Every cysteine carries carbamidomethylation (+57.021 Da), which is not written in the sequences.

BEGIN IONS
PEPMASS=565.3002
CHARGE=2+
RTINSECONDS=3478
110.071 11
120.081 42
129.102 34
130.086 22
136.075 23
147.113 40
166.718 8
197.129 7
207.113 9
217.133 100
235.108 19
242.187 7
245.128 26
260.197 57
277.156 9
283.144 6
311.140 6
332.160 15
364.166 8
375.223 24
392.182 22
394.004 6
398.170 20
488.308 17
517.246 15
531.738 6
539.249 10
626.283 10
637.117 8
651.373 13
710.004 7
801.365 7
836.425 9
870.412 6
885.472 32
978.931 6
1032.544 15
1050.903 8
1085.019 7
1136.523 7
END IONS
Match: PFSFYLDIK [very high]
Elemental formula: C57H80N10O14
Precursor error: +0.3 ppm
Backbone bonds with an ion: 8 of 8
Source protein: Alanine--glyoxylate aminotransferase (AGXT, P21549)
Residues whose order the peaks leave open: none
Fragment matches:
120.081  imm. F
129.102  y1-H2O
130.086  y1-NH3
136.075  imm. Y
147.113  y1
207.113  internal FS-CO
217.133  a2
235.108  internal FS
242.187  y2-H2O
245.128  b2
260.197  y2
277.156  internal YL
283.144  internal FY-CO
311.140  internal FY
332.160  b3
375.223  y3
392.182  internal YLD
398.170  internal SFY
488.308  y4
539.249  internal FYLD
651.373  y5
870.412  b7
885.472  y7
1032.544  y8

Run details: Source species: Homo sapiens. Sample details: clinical group: histologically normal; time: adult; material: liver; extract: SDS-PAGE gel protein fractionation; method: gel fractionation, LTQ Orbitrap Velos; fraction: 06. Proteins were cut into peptides with trypsin. How were the ions fragmented? By HCD.